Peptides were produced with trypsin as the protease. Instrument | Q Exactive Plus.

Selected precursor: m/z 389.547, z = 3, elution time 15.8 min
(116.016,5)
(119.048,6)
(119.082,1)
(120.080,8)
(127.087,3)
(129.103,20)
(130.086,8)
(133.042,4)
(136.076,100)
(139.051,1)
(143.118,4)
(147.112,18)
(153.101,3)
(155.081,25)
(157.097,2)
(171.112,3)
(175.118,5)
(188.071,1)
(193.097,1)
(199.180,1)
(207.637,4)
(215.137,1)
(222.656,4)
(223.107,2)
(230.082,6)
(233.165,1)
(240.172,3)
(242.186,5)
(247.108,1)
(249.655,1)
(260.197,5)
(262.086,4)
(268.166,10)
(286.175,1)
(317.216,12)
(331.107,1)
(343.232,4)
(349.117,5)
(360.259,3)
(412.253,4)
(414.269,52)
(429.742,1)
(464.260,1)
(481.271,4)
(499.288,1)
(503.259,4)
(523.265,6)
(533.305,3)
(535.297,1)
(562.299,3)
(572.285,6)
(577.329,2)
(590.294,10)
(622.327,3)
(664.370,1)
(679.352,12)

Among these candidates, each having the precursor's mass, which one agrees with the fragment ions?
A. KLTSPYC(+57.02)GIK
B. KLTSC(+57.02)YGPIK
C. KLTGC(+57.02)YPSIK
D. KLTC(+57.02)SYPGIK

Select D (KLTC(+57.02)SYPGIK). Matched b and y ions by option: 5 for A, 8 for B, 4 for C and 11 for D.

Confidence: 0.99
Annotated peaks: internal PG-CO = 127.09 | y1-H2O = 129.10 | y1-NH3 = 130.09 | immonium C(cam) = 133.04 | immonium Y = 136.08 | internal GI-CO = 143.12 | y1 = 147.11 | internal PG = 155.08 | internal GI = 171.11 | y4^2 = 207.64 | internal LT = 215.14 | b2 = 242.19 | y2 = 260.20 | internal TC(+57.02) = 262.09 | internal PGI = 268.17 | y3 = 317.22 | internal TC(+57.02)S-H2O = 331.11 | b3 = 343.23 | internal TC(+57.02)S = 349.12 | y4 = 414.27 | b4 = 503.26 | a5 = 562.30 | b5-H2O = 572.29 | y5 = 577.33 | b5 = 590.29 | y6 = 664.37